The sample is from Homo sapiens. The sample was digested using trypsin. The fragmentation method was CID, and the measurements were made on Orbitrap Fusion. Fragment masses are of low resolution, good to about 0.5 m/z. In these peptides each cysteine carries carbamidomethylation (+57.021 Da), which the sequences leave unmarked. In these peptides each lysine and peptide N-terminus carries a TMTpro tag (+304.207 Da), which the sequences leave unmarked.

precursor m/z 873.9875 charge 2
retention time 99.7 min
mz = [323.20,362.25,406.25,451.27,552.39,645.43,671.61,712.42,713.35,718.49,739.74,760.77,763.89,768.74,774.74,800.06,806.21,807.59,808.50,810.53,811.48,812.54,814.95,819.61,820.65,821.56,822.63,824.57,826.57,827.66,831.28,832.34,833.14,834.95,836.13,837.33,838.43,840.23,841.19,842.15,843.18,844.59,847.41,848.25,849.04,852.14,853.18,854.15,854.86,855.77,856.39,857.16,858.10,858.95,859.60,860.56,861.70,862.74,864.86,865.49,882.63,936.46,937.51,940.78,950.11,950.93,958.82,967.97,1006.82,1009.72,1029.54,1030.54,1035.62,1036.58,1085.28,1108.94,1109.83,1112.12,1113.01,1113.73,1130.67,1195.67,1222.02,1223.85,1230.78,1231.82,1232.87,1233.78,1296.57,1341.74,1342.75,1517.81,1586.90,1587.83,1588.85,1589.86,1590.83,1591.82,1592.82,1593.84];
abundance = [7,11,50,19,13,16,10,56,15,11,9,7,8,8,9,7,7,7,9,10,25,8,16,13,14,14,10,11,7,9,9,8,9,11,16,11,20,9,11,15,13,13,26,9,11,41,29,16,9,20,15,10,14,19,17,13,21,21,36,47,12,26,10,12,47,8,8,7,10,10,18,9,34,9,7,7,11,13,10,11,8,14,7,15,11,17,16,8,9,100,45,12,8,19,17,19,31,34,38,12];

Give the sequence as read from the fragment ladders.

Converting the precursor at m/z 873.9875 (2+) to neutral mass gives 1745.960 Da.

y series from the C-terminal end, starting value H2O + H+ (19.018):
y1 451.27: +432.25 = K(+304.21)
y2 552.39: +101.12 = T
y3 712.42: +160.03 = C(+57.02)
y4 811.48: +99.06 = V
y5 882.63: +71.15 = A
y6 1029.54: +146.91 = F
y7 1130.67: +101.13 = T
y9 1341.74: +211.07 = a gap that could be N + P
From the last y ion up to MH+: 405.23 = T with the terminal +304.21

The b series is read from the N-terminus and starts from a proton (1.007):
b1 406.25: +405.24 = T with the terminal +304.21
b(n) 718.49: +312.24 = possibly R + R
b(n) 936.46: +217.97 = a gap that could be A + F, or A + M(+15.99), or M + S
b(n) 1035.62: +99.16 = V
b(n) 1195.67: +160.05 = C(+57.02)
Beyond the last b ion, up to the whole peptide (MH+, less water): 533.29 = a gap that could be K(+304.21) + T

Together the steps give T(211.07 Da)TFAVCTK, with each open stretch written as its mass.

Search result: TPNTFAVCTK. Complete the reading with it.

PN weighs 211.096, for the gap of 211.07.
The peptide's calculated mass is 1745.963 Da.

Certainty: 0.99
Explained peaks:
406.25: b1
451.27: y1
552.39: y2
671.61: y9(2+)
712.42: y3
713.35: y3+i
718.49: b4
811.48: y4
812.54: y4+i
847.41: b5-18
848.25: b5-18+i
864.86: precursor-18(2+)
882.63: y5
936.46: b6
937.51: b6+i
1029.54: y6
1030.54: y6+i
1035.62: b7
1036.58: b7+i
1130.67: y7
1195.67: b8
1341.74: y9
1342.75: y9+i